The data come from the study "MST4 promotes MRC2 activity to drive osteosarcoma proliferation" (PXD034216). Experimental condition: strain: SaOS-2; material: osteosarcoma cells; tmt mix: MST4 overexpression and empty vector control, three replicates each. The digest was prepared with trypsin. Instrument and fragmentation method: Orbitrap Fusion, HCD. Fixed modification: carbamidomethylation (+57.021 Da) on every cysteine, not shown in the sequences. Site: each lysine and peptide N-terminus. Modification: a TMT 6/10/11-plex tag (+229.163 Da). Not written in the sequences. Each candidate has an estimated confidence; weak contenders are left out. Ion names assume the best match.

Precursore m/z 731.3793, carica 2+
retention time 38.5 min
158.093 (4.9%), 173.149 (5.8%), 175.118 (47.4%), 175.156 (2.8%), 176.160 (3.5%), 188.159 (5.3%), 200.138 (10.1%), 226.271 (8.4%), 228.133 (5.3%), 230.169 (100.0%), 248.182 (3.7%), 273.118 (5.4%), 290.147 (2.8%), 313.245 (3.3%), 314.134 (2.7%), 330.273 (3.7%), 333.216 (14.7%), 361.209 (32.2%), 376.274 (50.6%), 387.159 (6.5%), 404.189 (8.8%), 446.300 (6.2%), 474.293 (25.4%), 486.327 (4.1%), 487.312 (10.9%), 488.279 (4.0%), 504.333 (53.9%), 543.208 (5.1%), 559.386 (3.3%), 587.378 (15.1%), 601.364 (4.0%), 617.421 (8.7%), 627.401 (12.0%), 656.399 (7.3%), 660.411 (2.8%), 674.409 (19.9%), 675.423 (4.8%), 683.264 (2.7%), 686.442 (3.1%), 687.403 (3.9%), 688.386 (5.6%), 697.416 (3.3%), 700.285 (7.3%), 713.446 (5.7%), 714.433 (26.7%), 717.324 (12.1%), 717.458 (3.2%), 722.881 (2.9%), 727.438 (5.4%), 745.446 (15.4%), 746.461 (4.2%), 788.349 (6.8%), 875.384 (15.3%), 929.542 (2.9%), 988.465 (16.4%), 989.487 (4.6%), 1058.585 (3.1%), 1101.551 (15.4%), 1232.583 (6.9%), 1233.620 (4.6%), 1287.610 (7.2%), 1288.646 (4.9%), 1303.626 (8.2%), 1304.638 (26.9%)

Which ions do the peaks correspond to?
  158.093 y1-NH3
  175.118 y1
  230.169 tag ion
  273.118 y2-NH3
  290.147 y2
  314.134 int. PSE
  333.216 a1
  361.209 b1
  387.159 y3-NH3
  404.189 y3
  446.300 a2
  474.293 b2
  559.386 a3
  587.378 b3
  656.399 b4-H2O
  674.409 b4
  700.285 y6-NH3
  717.324 y6
  727.438 b5-H2O
  745.446 b5
  788.349 y7
  875.384 y8
  929.542 b7
  988.465 y9
  1058.585 b8
  1101.551 y10

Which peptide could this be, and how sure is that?
MLLSAPSENDR, near certain, 99%

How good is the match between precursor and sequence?
Calc. m/z 731.3821, error -3.8 ppm.